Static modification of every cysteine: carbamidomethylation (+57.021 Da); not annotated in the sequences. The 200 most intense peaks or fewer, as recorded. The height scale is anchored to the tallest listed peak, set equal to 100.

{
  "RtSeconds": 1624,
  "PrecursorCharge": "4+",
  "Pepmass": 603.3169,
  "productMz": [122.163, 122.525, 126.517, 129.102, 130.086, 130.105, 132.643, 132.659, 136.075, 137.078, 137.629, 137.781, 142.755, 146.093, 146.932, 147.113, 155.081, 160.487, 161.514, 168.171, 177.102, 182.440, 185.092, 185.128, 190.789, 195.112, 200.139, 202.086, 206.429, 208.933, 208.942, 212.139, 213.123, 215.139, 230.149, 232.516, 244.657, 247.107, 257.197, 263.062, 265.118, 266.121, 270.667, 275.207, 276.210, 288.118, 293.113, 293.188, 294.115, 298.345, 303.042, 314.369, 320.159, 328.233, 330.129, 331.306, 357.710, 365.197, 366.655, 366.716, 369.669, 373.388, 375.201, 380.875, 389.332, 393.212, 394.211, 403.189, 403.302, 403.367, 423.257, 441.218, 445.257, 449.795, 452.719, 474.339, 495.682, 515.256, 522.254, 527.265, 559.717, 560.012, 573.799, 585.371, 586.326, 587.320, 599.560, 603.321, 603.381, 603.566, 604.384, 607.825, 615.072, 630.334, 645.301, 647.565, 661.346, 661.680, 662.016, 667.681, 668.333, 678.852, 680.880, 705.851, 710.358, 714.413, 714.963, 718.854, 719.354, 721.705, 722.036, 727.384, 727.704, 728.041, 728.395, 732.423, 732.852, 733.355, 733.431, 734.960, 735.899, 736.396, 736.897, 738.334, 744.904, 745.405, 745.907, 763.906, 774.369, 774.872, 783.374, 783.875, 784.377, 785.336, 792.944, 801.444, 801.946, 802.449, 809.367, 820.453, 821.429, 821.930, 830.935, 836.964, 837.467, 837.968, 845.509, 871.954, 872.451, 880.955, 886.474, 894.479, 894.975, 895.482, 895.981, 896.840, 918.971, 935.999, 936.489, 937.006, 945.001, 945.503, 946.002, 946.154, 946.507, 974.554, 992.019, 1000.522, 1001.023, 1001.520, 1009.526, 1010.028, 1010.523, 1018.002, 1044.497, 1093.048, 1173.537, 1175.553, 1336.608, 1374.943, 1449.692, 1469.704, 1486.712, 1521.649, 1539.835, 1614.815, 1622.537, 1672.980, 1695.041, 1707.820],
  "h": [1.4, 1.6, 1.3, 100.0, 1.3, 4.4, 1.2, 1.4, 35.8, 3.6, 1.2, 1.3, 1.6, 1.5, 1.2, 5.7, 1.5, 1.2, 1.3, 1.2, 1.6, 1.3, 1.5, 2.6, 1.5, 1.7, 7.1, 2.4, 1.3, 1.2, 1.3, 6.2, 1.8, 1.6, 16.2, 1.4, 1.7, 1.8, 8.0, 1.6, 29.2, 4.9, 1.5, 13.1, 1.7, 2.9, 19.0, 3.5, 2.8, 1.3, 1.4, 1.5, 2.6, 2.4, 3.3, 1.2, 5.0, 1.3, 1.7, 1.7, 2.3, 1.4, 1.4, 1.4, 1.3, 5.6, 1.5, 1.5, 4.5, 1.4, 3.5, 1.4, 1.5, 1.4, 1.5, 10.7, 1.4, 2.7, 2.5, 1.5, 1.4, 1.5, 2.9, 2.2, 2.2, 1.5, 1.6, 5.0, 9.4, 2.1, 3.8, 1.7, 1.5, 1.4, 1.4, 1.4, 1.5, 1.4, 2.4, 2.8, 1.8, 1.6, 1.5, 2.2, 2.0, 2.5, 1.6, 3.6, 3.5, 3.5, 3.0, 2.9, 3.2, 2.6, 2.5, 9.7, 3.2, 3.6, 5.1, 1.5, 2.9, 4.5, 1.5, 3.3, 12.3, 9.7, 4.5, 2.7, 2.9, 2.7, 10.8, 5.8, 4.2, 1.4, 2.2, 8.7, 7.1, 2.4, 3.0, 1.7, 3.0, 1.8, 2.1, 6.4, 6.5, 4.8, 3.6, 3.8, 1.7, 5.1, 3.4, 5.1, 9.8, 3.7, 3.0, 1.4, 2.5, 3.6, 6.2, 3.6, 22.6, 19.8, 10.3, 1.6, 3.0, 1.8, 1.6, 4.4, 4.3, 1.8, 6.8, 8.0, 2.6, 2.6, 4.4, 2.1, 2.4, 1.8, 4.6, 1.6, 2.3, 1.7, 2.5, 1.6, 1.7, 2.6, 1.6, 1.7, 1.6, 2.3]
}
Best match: TKYETDAIQRTEELEEAKKK
How sure: 0.99
PTMs: none
Elemental formula: C103H172N28O38
Monoisotopic mass: 2409.2387 Da
Backbone bonds with an ion: 15 of 19
Interpreted peaks: 129.102 y1-H2O, 130.086 y1-NH3, 130.105 y1-H2O 13C, 136.075 Imm-Y, 137.078 Imm-Y 13C, 147.113 y1, 185.128 internal-AI, 200.139 internal-AK, 212.139 b2-H2O, 213.123 b2-NH3, 230.149 b2, 257.197 y2-H2O, 265.118 internal-YE-CO, 266.121 internal-YE-CO 13C, 275.207 y2, 276.210 y2 13C, 288.118 internal-TDA, 293.113 internal-YE, 293.188 y5-H2O++, 294.115 internal-YE 13C, 328.233 internal-AKK, 330.129 internal-EEA, 357.710 y6-H2O++, 366.716 y6++, 369.669 b6++, 375.201 b3-H2O, 393.212 b3, 403.302 y3, 423.257 y7++, 452.719 b8-H2O++, 474.339 y4, 515.256 internal-QRTE, 522.254 b4, 585.371 y5-H2O, 630.334 y16+++, 680.880 y11++, 714.413 y6-H2O, 718.854 b12++, 719.354 b12++ 13C, 727.704 y18+++, 728.041 y18+++ 13C, 732.423 y6, 733.431 y6 13C, 735.899 y12-H2O++, 736.396 y12-NH3++, 736.897 y12-NH3++ 13C, 738.334 b6, 744.904 y12++, 745.405 y12++ 13C, 745.907 y12++ 13C2, 774.369 b13-H2O++, 774.872 b13-H2O++ 13C, 783.374 b13++, 783.875 b13++ 13C, 784.377 b13++ 13C2, 801.444 y13++, 801.946 y13++ 13C, 802.449 y13++ 13C2, 809.367 b7, 836.964 y14++, 837.467 y14++ 13C, 837.968 y14++ 13C2, 845.509 y7, 894.479 y15++, 894.975 y15++ 13C, 895.482 y15++ 13C2, 895.981 y15++ 13C3, 935.999 y16-H2O++, 936.489 y16-NH3++, 945.001 y16++, 945.503 y16++ 13C, 946.002 y16++ 13C2, 946.507 y16++ 13C3, 974.554 y8, 1000.522 y17-H2O++, 1001.023 y17-H2O++ 13C, 1001.520 y17-H2O++ 13C2, 1009.526 y17++, 1010.028 y17++ 13C, 1010.523 y17++ 13C2

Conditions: Taxon: Homo sapiens. Experimental condition: clinical group: histologically normal; time: fetal; material: heart; extract: basic reversed-phase peptide fractionation; method: basic reversed-phase fractionation, LTQ Orbitrap Elite; fraction: 02. Protease: trypsin. Fragmentation | HCD.